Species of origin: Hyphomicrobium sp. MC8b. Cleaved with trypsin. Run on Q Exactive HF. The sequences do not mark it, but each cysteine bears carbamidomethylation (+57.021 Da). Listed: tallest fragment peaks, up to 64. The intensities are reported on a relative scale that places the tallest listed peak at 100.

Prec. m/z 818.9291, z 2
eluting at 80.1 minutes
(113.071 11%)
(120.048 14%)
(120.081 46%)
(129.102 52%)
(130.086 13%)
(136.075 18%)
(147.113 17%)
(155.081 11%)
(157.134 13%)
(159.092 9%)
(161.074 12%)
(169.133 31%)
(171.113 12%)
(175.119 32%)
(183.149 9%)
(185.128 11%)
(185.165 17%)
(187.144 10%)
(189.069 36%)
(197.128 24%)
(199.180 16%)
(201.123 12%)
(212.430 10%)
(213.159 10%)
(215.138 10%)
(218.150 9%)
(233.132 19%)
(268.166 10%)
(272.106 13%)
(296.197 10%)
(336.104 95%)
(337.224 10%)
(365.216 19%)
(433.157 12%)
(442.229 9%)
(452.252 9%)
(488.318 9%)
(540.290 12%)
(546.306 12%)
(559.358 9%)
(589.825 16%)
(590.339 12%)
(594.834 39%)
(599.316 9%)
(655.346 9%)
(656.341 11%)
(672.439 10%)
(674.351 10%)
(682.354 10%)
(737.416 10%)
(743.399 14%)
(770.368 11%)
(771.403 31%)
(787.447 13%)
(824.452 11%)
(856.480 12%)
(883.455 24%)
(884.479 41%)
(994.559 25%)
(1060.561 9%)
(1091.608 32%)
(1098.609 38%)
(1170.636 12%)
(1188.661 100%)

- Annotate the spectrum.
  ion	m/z
y1	147.113
y2	218.150
y7	737.416
y8	824.452
y10	994.559
y11	1091.608
y11²⁺	546.306
y12	1188.661
y12²⁺	594.834
b2	189.069
b3	336.104
y1-H2O	129.102
y1-NH3	130.086
y2-NH3	201.123
b3-CH4SO	272.106
a2	161.074
PG internal	155.081
AI-CO internal	157.134
GL internal	171.113
AI internal	185.128
PGL internal	268.166
LPPG internal	365.216
PPGLS internal	452.252
PPGLSF internal	599.316
Imm-F	120.081

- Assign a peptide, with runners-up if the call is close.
  - GMM[Oxidation]LPPGLSFTAISAK (95%)
- GM[Oxidation]MLPPGLSFTAISAK (5%)

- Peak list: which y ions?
  y1, y2, y7, y8, y10, y11 and y12.

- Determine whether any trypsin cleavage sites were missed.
  No.

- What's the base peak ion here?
  That's y12 at m/z 1188.661, in other words the last 12 residues (PPGLSFTAISAK), charge 1+.

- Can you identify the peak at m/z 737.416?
  m/z 737.416 represents y7, namely the last 7 residues (FTAISAK), charge 1+.